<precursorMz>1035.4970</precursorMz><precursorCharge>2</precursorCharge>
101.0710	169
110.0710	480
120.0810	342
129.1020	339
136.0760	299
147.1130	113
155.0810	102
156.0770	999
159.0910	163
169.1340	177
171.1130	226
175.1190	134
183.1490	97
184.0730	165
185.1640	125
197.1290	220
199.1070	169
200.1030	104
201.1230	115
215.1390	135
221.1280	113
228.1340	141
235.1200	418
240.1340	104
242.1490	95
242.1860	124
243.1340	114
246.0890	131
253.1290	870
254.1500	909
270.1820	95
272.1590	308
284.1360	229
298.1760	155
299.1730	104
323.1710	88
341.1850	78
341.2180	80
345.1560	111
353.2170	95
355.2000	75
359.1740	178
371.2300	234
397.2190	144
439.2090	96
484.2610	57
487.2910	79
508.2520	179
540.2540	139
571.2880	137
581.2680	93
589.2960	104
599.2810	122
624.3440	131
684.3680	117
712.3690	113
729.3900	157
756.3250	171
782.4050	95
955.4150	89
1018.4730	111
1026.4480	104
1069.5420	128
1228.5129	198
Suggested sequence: GTIVMNLLSDAAQSETWPH
Confidence: confident
Molecular formula: C90H140N24O30S
Taxon: Neurospora crassa
Cleavage: one end was not made by the enzyme
Residues whose order the peaks leave open: G1-I3, M5-L7, S9-D10, A12-Q13, S14-E15
Peaks accounted for:
imm Q: 101.0710
imm H: 110.0710
y1: 156.0770
imm W: 159.0910
internal-TI-H2O: 197.1290
internal-AQ: 200.1030
internal-LS: 201.1230
internal-TI: 215.1390
internal-NL: 228.1340
y2-H2O: 235.1200
internal-MN: 246.0890
y2: 253.1290
b3-H2O: 254.1500
b3: 272.1590
internal-WP: 284.1360
internal-NLL: 341.2180
internal-VMN: 345.1560
b4-H2O: 353.2170
internal-MNL: 359.1740
b4: 371.2300
y3: 439.2090
b5-H2O: 484.2610
y4: 540.2540
b6-NH3: 599.2810
b7-NH3: 712.3690
b7: 729.3900
y6: 756.3250
y8: 955.4150
y9: 1026.4480
y11: 1228.5129

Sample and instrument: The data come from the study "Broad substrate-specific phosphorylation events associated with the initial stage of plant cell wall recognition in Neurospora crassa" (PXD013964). Sample source (organism): Neurospora crassa. Sample details: strain: FGSC 2489; genotype: wild type; medium: Vogel's salts, pre-grown on 2% sucrose; treatment: glucomannodextrins; dose: 2 mM; time: 2 minute. Digestion was done with trypsin. Acquired on Q Exactive.